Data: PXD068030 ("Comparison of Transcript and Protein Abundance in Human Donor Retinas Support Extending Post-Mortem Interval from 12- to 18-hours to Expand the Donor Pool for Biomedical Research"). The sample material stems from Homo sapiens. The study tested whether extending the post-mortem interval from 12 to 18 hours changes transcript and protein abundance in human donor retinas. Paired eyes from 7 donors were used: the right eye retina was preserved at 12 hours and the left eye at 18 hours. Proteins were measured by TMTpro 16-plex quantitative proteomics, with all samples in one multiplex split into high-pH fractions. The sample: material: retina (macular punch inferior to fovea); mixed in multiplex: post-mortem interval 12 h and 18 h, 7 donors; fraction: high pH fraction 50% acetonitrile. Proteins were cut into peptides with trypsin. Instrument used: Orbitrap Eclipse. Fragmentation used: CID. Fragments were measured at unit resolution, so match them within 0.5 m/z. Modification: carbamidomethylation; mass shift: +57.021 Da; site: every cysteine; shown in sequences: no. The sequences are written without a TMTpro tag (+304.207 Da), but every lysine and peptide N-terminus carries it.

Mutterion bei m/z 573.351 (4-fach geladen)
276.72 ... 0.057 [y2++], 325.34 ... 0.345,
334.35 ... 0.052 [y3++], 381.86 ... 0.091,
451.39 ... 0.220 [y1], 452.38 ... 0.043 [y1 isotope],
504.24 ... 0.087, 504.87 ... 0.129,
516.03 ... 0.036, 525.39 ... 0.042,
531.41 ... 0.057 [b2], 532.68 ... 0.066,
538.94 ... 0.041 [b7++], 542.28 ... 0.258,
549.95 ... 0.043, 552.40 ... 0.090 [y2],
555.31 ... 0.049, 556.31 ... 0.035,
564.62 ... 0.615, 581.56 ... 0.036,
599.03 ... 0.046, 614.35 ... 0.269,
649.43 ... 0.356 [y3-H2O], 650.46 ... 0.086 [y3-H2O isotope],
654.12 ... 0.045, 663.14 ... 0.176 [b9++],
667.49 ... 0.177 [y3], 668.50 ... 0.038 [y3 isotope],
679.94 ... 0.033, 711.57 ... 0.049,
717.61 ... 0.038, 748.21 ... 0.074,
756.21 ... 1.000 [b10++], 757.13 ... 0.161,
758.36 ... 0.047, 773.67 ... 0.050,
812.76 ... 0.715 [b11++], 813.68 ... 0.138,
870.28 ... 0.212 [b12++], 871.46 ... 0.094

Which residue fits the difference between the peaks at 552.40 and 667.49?
Peak-to-peak difference 115.09; matches aspartate (D), residue mass 115.03.

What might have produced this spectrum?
{"LLPVLVHTFWIDTK": "99%"}

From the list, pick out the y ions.
y1, y2 and y3.

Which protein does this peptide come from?
Metaxin-1 (MTX1, Q13505), residues 253 to 266.

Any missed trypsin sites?
None present.

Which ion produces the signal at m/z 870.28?
What appears at m/z 870.28 is b12++, namely the first 12 residues (LLPVLVHTFWID), charge 2+.